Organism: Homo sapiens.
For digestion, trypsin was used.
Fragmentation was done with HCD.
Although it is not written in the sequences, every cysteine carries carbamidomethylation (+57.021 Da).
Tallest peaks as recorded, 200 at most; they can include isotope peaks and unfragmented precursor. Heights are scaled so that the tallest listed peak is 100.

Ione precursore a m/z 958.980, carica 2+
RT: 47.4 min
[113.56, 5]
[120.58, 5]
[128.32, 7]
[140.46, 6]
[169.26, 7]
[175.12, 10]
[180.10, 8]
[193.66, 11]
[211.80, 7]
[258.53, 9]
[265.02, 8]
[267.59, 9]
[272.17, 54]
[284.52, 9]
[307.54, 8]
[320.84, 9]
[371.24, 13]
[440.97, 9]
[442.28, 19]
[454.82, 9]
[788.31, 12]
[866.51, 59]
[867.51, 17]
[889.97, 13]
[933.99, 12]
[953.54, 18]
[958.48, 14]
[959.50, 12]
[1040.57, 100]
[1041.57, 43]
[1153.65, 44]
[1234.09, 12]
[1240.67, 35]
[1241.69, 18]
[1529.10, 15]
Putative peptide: AGMSSNQSISSPVLDAVPR with an M+1 precursor (90%)
Mods: none
Chemical formula: C79H134N24O29S
Monoisotopic mass: 1914.9469 Da
Matched intensity: 66%
Cleavages seen: 9 of 18
Protein: Serine/arginine repetitive matrix protein 2 (SRRM2, Q9UQ35)
Location: 1394-1412
Residues whose order the peaks leave open: A1-Q7, P12-D15
Assigned peaks:
1040.57 y10
866.51 y8
272.17 y2
1153.65 y11
1041.57 y10+i
1240.67 y12
442.28 y4
953.54 y9
867.51 y8+i
958.48 precursor^2
371.24 y3
175.12 y1